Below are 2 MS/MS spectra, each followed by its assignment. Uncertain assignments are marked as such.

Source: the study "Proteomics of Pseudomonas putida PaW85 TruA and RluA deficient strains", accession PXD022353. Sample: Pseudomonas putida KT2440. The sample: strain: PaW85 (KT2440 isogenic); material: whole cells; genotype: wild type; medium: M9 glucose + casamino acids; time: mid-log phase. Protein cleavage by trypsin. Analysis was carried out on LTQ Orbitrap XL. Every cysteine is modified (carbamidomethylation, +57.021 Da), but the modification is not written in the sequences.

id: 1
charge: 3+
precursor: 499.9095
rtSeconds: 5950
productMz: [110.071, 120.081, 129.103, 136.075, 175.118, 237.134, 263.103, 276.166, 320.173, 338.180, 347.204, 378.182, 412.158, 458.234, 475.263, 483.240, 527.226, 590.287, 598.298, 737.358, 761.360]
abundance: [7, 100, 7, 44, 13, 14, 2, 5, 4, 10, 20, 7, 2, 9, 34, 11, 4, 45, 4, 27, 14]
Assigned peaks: 110.071: imm(H), 120.081: imm(F), 136.075: imm(Y), 175.118: y(1), 237.134: b(2), 263.103: internal FD, 276.166: y(2), 320.173: b(3)-H2O, 338.180: b(3), 347.204: y(3), 458.234: y(4)-NH3, 475.263: y(4), 483.240: b(4)-H2O, 590.287: y(5), 598.298: b(5), 737.358: y(6), 761.360: b(6)
Call: VHTYPYFDQATR (very high)
Molecular formula: C69H96N18O20; Bond coverage: 9 of 11; Order not shown by the fragments: V1-H2, Y4-P5

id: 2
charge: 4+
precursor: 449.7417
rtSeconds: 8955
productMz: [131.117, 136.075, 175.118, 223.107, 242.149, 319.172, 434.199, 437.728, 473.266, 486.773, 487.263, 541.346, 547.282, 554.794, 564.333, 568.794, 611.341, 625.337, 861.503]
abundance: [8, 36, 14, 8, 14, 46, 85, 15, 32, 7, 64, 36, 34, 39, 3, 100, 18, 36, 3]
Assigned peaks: 136.075: imm(Y), 175.118: y(1), 319.172: y(3), 434.199: y(4), 437.728: b(7)++, 487.263: b(8)++, 547.282: y(5), 554.794: y(10)-H2O++, 568.794: b(9)++, 625.337: b(10)++
Call: RLRDEFGVYLIDSGR (low); RLRDEFGVYIIDSGR (low)